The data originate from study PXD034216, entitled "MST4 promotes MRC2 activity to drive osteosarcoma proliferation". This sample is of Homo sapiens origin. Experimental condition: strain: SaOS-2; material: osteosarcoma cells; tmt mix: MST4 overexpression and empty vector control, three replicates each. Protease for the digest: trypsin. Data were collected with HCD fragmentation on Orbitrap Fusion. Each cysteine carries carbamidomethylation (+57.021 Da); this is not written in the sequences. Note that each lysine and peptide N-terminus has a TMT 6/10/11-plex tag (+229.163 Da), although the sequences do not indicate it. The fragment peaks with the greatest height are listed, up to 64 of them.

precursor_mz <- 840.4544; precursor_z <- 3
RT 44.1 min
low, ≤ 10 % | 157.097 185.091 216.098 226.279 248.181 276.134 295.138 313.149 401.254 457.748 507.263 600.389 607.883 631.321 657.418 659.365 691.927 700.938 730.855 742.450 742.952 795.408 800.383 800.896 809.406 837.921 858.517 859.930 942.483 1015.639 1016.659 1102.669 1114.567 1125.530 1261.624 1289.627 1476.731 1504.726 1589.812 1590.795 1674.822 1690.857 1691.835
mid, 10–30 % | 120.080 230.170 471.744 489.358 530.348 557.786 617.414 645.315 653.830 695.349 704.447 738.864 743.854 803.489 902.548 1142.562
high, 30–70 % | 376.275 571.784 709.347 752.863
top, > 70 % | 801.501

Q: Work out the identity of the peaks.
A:
ion	m/z
y1	376.275
y2	489.358
y3	617.414
y4	704.447
y5	801.501
y5++	401.254
y6	902.548
y7	1015.639
y8	1102.669
b4	659.365
b7	942.483
b7++	471.744
b8++	507.263
b9	1142.562
b9++	571.784
b10	1289.627
b10++	645.315
b11++	709.347
b12	1504.726
b12++	752.863
b13++	809.406
b14++	859.930
y3-NH3	600.389
b9-NH3	1125.530
b12-H2O++	743.854
b13-NH3++	800.896
a9	1114.567
a12	1476.731
internal PS-CO	157.097
internal PS	185.091
internal QS	216.098
internal FQ	276.134
internal PSQ-H2O	295.138
internal PSQ	313.149
immonium F	120.080
cleaved tag	230.170

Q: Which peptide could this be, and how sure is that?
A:
  SRGEGPEAEFQSLTPSQIK, 99%

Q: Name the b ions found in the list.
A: b4, b7, b8, b9, b10, b11, b12, b13 and b14.

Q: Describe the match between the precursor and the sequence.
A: m/z calculated: 840.4550. Resulting error: -0.8 ppm.

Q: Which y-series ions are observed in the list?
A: y1, y2, y3, y4, y5, y6, y7 and y8.

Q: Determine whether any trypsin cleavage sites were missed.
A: The enzyme failed to cut after R2, giving a count of 1.